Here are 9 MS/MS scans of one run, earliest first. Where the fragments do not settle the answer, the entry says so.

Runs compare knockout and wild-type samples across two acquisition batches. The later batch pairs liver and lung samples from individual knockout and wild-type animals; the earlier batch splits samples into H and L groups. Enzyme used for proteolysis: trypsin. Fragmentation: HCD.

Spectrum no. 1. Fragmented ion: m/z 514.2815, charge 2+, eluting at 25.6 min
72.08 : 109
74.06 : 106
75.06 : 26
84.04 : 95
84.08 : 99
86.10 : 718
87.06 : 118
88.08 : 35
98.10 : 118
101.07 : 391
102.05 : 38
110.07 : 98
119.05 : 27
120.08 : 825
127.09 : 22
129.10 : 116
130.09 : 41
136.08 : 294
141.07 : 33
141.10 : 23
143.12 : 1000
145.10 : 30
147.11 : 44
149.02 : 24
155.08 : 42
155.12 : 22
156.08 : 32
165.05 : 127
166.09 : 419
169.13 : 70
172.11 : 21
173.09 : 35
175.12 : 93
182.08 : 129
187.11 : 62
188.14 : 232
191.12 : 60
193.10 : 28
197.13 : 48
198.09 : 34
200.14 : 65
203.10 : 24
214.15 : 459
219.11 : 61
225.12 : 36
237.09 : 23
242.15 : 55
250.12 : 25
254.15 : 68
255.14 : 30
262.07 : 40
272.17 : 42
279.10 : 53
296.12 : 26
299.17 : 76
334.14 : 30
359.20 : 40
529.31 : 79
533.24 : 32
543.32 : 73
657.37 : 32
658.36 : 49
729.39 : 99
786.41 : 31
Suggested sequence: [Carbamidomethyl]-LQAEGLSPR 65%
Peaks accounted for: 175.12: y1; 272.17: y2; 359.20: y3; 529.31: y5; 658.36: y6; 729.39: y7; 299.17: b2; 255.14: y2-NH3; 143.12: a1; 84.04: imm(E-H2O); 86.10: imm(L/I); 101.07: imm(Q); 102.05: imm(E)

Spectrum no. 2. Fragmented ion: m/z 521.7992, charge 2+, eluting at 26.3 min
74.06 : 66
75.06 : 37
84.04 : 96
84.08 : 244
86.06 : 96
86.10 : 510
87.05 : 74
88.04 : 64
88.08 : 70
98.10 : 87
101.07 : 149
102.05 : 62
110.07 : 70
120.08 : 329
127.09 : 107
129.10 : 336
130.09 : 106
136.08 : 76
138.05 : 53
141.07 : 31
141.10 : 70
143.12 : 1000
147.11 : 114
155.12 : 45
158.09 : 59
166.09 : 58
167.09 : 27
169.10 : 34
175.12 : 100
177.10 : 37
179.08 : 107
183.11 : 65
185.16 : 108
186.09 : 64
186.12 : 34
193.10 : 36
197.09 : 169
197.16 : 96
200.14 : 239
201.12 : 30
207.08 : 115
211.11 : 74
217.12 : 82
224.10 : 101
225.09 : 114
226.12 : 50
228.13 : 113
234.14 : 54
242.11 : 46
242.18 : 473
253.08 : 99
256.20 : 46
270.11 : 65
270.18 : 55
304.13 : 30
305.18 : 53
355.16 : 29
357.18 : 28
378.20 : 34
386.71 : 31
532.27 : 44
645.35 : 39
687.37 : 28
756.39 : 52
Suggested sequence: [Carbamidomethyl]-LVQLGQAEK 50%
Peaks accounted for: 147.11: y1; 532.27: y5; 645.35: y6; 270.18: b2; 129.10: y1-H2O; 130.09: y1-NH3; 756.39: y7-NH3; 378.20: y7-H2O 2+; 143.12: a1; 242.18: a2; 84.04: imm(E-H2O); 84.08: imm(K-NH3); 86.10: imm(L/I); 101.07: imm(Q); 102.05: imm(E)

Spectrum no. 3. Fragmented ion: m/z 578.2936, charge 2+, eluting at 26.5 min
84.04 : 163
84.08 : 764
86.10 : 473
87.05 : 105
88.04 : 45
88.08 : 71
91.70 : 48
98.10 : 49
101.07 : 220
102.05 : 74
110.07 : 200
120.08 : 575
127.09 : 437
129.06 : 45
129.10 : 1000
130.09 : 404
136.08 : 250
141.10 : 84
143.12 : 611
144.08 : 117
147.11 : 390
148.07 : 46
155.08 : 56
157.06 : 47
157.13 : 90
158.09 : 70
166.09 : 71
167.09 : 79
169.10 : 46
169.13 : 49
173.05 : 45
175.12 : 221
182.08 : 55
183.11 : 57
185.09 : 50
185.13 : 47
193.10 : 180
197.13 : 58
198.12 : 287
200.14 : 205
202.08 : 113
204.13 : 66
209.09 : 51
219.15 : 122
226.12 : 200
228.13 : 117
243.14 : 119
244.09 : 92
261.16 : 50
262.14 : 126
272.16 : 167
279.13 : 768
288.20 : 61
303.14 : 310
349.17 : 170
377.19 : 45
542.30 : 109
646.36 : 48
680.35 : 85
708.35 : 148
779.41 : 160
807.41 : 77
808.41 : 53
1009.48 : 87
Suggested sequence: [Carbamidomethyl]-YRPSFVSDK 60%
Peaks accounted for: 147.11: y1; 262.14: y2; 349.17: y3; 377.19: b2; 708.35: b5; 807.41: b6; 1009.48: b8; 129.10: y1-H2O; 130.09: y1-NH3; 193.10: a1; 680.35: a5; 84.08: imm(K-NH3); 88.04: imm(D); 120.08: imm(F); 136.08: imm(Y)

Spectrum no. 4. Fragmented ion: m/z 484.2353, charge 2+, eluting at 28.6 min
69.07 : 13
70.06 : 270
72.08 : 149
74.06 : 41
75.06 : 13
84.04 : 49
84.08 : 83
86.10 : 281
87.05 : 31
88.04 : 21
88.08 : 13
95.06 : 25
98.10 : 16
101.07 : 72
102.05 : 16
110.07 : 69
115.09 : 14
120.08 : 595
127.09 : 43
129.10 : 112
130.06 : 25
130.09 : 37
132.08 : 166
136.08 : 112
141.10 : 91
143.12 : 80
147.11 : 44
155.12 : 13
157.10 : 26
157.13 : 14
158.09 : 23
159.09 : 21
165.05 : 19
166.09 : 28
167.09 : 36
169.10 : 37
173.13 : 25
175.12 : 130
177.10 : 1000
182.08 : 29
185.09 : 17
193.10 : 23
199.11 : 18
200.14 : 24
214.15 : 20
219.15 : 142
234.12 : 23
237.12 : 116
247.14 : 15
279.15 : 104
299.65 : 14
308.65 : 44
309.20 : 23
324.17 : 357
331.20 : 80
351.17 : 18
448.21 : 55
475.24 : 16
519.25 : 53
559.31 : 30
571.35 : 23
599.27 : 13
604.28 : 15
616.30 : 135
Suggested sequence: [Carbamidomethyl]-FFPASADR 60%
Peaks accounted for: 175.12: y1; 448.21: y4; 519.25: y5; 616.30: y6; 308.65: y6 2+; 158.09: y1-NH3; 599.27: y6-NH3; 299.65: y6-H2O 2+; 177.10: a1; 324.17: a2; 141.10: internal-PA-CO; 169.10: internal-PA; 70.06: imm(P); 88.04: imm(D); 120.08: imm(F)

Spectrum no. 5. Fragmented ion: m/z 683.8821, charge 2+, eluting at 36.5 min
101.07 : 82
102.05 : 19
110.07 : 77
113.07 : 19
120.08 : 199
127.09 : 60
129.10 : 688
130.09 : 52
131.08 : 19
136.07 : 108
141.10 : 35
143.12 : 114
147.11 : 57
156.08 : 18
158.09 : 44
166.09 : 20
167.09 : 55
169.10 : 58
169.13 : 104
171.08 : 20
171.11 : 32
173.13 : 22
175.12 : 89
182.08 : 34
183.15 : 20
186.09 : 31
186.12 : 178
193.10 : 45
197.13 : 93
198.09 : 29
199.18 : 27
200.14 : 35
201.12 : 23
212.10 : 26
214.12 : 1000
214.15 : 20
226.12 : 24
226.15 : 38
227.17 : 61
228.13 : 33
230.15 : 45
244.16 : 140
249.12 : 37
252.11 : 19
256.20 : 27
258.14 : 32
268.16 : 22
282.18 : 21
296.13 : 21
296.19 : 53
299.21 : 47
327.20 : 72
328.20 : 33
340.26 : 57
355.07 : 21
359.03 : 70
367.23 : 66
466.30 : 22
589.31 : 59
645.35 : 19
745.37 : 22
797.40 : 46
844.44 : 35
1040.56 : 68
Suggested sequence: [Carbamidomethyl]-VGIPVVAVESDPK 70%
Peaks accounted for: 147.11: y1; 244.16: y2; 745.37: y7; 844.44: y8; 1040.56: y10; 214.12: b2; 327.20: b3; 130.09: y1-NH3; 226.15: y2-H2O; 129.10: a1; 186.12: a2; 299.21: a3; 143.12: internal-GI-CO; 169.13: internal-PV-CO; 171.11: internal-GI; 197.13: internal-PV; 268.16: internal-GIP; 296.19: internal-PVV; 367.23: internal-GIPV; 466.30: internal-PVVAV; 102.05: imm(E)

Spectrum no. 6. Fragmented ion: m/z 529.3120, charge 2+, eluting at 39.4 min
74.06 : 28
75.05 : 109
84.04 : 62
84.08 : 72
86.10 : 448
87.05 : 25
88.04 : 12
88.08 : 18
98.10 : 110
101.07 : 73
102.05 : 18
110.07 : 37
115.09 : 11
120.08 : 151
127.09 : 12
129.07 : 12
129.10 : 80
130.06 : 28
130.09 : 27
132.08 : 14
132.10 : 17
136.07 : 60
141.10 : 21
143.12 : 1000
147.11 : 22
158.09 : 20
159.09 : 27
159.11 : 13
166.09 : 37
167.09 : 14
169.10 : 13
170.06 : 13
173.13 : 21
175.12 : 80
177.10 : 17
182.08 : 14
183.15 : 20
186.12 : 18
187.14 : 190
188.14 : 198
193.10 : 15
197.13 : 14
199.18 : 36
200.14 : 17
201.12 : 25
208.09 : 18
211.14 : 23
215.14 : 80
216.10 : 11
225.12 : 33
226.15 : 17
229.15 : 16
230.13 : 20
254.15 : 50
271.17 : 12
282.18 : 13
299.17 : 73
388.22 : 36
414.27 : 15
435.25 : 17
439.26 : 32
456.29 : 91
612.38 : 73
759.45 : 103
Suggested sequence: [Carbamidomethyl]-IQFGVPLAR 45%
Peaks accounted for: 175.12: y1; 456.29: y4; 612.38: y6; 759.45: y7; 299.17: b2; 158.09: y1-NH3; 439.26: y4-NH3; 143.12: a1; 271.17: a2; 183.15: internal-PL-CO; 197.13: internal-VP; 211.14: internal-PL; 254.15: internal-GVP; 282.18: internal-PLA; 84.04: imm(Q-NH3); 86.10: imm(L/I); 101.07: imm(Q); 120.08: imm(F)

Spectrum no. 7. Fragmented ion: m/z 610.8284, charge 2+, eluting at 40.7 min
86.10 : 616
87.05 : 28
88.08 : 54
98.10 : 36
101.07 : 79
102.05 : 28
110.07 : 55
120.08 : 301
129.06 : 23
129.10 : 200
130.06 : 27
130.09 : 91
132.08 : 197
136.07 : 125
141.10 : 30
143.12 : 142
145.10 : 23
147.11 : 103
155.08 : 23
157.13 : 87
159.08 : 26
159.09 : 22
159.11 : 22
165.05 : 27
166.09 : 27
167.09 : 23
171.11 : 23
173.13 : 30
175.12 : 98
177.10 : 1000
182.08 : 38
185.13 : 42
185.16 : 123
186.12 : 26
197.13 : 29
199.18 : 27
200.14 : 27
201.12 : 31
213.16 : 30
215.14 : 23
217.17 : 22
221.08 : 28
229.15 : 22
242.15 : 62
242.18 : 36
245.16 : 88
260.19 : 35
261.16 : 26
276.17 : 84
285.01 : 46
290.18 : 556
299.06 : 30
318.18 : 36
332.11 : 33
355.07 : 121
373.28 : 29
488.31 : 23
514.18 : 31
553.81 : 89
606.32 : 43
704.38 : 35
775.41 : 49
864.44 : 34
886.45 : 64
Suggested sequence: [Carbamidomethyl]-FLQASEDLLK 75%
Peaks accounted for: 147.11: y1; 260.19: y2; 373.28: y3; 488.31: y4; 704.38: y6; 775.41: y7; 318.18: b2; 129.10: y1-H2O; 130.09: y1-NH3; 242.18: y2-H2O; 886.45: y8-NH3; 177.10: a1; 290.18: a2; 159.08: internal-AS; 242.15: internal-LQ; 332.11: internal-SED; 86.10: imm(L/I); 101.07: imm(Q); 102.05: imm(E); 120.08: imm(F)

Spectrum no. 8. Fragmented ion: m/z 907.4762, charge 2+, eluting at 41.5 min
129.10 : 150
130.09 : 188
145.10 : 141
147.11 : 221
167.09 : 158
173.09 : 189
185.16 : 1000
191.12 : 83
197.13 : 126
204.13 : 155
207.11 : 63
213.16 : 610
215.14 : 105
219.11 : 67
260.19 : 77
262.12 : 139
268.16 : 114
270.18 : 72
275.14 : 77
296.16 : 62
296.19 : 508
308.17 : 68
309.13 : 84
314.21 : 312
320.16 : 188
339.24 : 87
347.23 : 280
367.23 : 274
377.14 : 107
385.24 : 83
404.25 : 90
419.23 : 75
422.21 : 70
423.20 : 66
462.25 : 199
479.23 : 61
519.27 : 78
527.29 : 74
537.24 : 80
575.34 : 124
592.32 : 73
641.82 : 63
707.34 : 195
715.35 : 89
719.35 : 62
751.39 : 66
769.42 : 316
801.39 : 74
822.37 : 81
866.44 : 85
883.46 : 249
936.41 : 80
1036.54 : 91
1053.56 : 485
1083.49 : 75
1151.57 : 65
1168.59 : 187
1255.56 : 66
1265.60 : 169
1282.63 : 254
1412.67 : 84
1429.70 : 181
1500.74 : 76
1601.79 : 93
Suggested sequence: VITAFNDGLNH[Carbamidomethyl]LDSLK 75%
Peaks accounted for: 147.11: y1; 260.19: y2; 347.23: y3; 462.25: y4; 575.34: y5; 769.42: y6; 883.46: y7; 1053.56: y9; 527.29: y9 2+; 1168.59: y10; 1282.63: y11; 641.82: y11 2+; 1429.70: y12; 715.35: y12 2+; 1500.74: y13; 1601.79: y14; 801.39: y14 2+; 213.16: b2; 314.21: b3; 385.24: b4; 129.10: y1-H2O; 130.09: y1-NH3; 866.44: y7-NH3; 1036.54: y9-NH3; 1265.60: y11-NH3; 1412.67: y12-NH3; 296.19: b3-H2O; 367.23: b4-H2O; 185.16: a2; 145.10: internal-TA-CO; 173.09: internal-TA; 191.12: internal-AF-CO; 197.13: internal-IT-H2O; 215.14: internal-IT; 219.11: internal-AF; 262.12: internal-FN; 308.17: internal-H[Carbamidomethyl]L; 309.13: internal-NH[Carbamidomethyl]; 320.16: internal-TAF; 377.14: internal-FND; 422.21: internal-LNH[Carbamidomethyl]; 423.20: internal-H[Carbamidomethyl]LD; 479.23: internal-GLNH[Carbamidomethyl]; 537.24: internal-NH[Carbamidomethyl]LD

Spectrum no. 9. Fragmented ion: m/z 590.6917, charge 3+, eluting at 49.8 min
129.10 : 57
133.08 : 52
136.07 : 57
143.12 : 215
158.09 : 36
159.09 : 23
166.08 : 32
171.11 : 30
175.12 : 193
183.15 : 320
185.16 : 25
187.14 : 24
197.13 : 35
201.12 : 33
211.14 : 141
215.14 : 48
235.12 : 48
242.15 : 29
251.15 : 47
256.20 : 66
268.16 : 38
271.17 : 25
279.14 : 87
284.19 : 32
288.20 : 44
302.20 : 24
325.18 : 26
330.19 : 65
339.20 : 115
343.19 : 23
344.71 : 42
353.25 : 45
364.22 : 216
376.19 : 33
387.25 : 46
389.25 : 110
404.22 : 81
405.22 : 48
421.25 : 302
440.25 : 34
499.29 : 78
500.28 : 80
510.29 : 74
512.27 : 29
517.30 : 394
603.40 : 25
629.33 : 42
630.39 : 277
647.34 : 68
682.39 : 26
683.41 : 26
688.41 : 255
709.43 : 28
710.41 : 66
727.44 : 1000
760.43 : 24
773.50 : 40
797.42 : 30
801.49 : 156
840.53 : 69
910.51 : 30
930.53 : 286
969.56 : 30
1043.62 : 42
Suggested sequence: [Carbamidomethyl]-LLHPLGIELPLQTLR 90%
Peaks accounted for: 175.12: y1; 288.20: y2; 389.25: y3; 517.30: y4; 630.39: y5; 727.44: y6; 364.22: y6 2+; 969.56: y8; 171.11: b1; 284.19: b2; 421.25: b3; 688.41: b6; 344.71: b6 2+; 801.49: b7; 930.53: b8; 1043.62: b9; 158.09: y1-NH3; 271.17: y2-NH3; 499.29: y4-H2O; 500.28: y4-NH3; 709.43: y6-H2O; 710.41: y6-NH3; 143.12: a1; 256.20: a2; 773.50: a7; 183.15: internal-PL-CO; 187.14: internal-TL-CO; 197.13: internal-TL-H2O; 211.14: internal-PL; 215.14: internal-TL; 235.12: internal-HP; 242.15: internal-LQ; 251.15: internal-LH; 268.16: internal-PLG; 325.18: internal-LQT-H2O; 339.20: internal-PLQ; 343.19: internal-LQT; 405.22: internal-HPLG; 440.25: internal-PLQT; 510.29: internal-PLGIE